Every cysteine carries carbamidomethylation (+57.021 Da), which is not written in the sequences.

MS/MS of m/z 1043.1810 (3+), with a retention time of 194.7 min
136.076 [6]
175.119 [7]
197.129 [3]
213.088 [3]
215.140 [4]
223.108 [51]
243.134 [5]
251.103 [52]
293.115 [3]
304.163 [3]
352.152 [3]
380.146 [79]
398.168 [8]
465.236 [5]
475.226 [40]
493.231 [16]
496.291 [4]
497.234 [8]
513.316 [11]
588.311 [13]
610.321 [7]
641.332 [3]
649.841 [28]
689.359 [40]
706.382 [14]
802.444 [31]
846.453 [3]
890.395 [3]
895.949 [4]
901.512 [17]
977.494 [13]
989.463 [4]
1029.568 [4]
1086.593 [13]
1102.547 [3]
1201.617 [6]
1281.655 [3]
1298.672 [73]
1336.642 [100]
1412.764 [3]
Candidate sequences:
1. EM[Oxidation]ATVASSSSLEKSYELPDGQVITIGNER 90%
Modifications: oxidation on M2
Calculated monoisotopic mass: 3126.5027 Da
Precursor mass error: +5.9 ppm
From protein: POTE ankyrin domain family member F (POTEF, A5A3E0)
Position in protein: 926-954
Protein's organism: Homo sapiens
Order not shown by the fragments: E1-K13, S14-E16, G26-N27
Annotated peaks:
y1 175.119
y2 304.163
y4 475.226
y5 588.311
y6 689.359
y7 802.444
y8 901.512
y9 1029.568
y10 1086.593
y11 1201.617
y12 1298.672
y12(2+) 649.841
y13(2+) 706.382
y16(2+) 895.949
y12-NH3 1281.655
y12-NH3(2+) 641.332
b2-CH4SO 213.088
int(IT-H2O) 197.129
int(IT) 215.140
int(SY-CO) 223.108
int(LE) 243.134
int(SY) 251.103
int(YE) 293.115
int(SYE) 380.146
int(PDGQ) 398.168
int(SYEL) 493.231
int(PDGQV) 497.234
int(PDGQVI) 610.321
imm Y 136.076

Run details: The analysed material came from Homo sapiens. Sample conditions: material: cell line; strain: PEO1. Fragment ions were generated by HCD.